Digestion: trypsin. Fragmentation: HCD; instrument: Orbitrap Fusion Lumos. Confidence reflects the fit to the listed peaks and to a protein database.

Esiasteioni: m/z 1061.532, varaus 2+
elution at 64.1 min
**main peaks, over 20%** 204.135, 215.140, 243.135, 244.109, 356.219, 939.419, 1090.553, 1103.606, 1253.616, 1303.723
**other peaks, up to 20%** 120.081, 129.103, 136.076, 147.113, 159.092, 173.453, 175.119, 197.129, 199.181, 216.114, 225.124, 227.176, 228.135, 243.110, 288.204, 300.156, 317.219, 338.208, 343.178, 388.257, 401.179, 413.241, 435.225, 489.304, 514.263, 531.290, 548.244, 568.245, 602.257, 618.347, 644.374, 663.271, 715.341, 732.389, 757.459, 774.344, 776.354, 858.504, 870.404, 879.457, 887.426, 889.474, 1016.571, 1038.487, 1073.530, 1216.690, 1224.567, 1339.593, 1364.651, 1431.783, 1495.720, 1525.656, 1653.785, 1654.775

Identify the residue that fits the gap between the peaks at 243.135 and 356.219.
That is a gap of 113.084, so it matches leucine or isoleucine (L/I) (residue mass 113.084).

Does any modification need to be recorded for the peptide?
Negative.

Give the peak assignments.
147.113: y1, 204.135: y2, 317.219: y3, 388.257: y4, 489.304: y5, 618.347: y6, 732.389: y7, 879.457: y8, 1090.553: y10, 1253.616: y11, 1495.720: y13, 1653.785: y15, 243.135: b2, 356.219: b3, 129.103: y1-18, 1073.530: y10-17, 1364.651: y12-17, 225.124: b2-18, 338.208: b3-18, 215.140: a2, 199.181: int. IL-28, 227.176: int. IL, 243.110: int. NQ, 401.179: int. GTNQ, 602.257: int. PNFNE, 120.081: imm(F), 136.076: imm(Y), 1654.775: y15 13C

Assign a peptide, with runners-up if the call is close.
EILLGTNQYPNFNETALGK [probable]